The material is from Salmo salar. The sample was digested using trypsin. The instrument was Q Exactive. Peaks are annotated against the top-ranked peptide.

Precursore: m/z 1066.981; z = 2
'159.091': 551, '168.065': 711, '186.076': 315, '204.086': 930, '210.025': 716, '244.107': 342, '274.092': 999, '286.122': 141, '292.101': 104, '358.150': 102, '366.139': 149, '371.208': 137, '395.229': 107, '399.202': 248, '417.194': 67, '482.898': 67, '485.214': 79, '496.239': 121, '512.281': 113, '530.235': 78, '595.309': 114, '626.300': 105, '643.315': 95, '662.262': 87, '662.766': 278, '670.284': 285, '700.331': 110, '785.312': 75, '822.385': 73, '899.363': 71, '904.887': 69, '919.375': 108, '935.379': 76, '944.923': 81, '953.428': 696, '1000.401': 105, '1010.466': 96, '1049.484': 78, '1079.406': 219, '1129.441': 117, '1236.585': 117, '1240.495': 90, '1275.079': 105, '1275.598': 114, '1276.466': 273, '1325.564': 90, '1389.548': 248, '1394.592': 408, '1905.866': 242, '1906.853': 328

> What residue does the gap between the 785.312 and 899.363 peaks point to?
The two peaks differ by 114.051; this matches asparagine (N), residue mass 114.043.

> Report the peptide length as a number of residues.
It has 18 residues.

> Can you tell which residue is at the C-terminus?
K, that is, lysine.

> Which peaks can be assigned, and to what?
y3 at 395.229, y5 at 670.284, y6 at 785.312, y7 at 899.363, y8 at 1000.401, y9 at 1129.441, y15++ at 904.887, y16 at 1905.866, y16++ at 953.428, y10-NH3 at 1240.495, y16-NH3++ at 944.923, int(PMG) at 286.122

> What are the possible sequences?
NIPMGLIHQETNDC(+57.02)DFTK
Conf.: 0.90
Close rivals: none in contention

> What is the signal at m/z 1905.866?
For m/z 1905.866, the assignment is y16: the last 16 residues (PMGLIHQETNDCDFTK), charge 1+.